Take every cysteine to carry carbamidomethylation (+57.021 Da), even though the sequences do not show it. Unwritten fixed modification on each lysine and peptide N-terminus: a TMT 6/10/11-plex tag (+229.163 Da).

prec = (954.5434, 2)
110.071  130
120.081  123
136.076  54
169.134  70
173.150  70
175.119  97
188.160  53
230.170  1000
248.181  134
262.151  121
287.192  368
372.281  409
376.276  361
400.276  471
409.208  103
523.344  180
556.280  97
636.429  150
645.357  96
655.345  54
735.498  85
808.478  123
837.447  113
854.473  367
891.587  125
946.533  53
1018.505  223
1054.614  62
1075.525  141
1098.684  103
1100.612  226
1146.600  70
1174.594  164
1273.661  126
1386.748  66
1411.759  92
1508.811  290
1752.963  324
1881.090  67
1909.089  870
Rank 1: GLPPVDFVPPIGVESR
Confidence: strong, 90%
Error: +0.2 ppm
Intensity explained: 53%
Cleavages seen: 7 of 15
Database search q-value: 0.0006
Source protein: Mannosyl-oligosaccharide 1,2-alpha-mannosidase IA (MAN1A1, P33908)
Location: 170-185
Species: Homo sapiens
Observed mass: 1907.072 Da
Residues the ladder does not order: P4-D6, F7-V8, P9-E14
What each peak is: 120.081 is F immonium | 175.119 is y1 | 230.170 is intact tag | 262.151 is y2 | 287.192 is b1 | 372.281 is a2 | 400.276 is b2 | 409.208 is PPVD internal | 556.280 is PPVDF internal | 655.345 is PPVDFV internal | 808.478 is b6 | 837.447 is y8-NH3 | 854.473 is y8 | 1054.614 is b8 | 1100.612 is y10 | 1411.759 is y13 | 1508.811 is y14

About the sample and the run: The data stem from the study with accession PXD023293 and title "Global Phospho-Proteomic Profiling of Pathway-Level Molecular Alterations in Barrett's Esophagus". Origin (species): Homo sapiens. Recorded for this sample: material: esophageal biopsy; multiplexed: Barrett's esophagus, paired adjacent normal and non-Barrett's control biopsies. The proteins were cleaved with trypsin. The spectra were recorded on Q Exactive HF-X. Where isotope peaks gave a fragment's charge, it was converted to its singly charged m/z.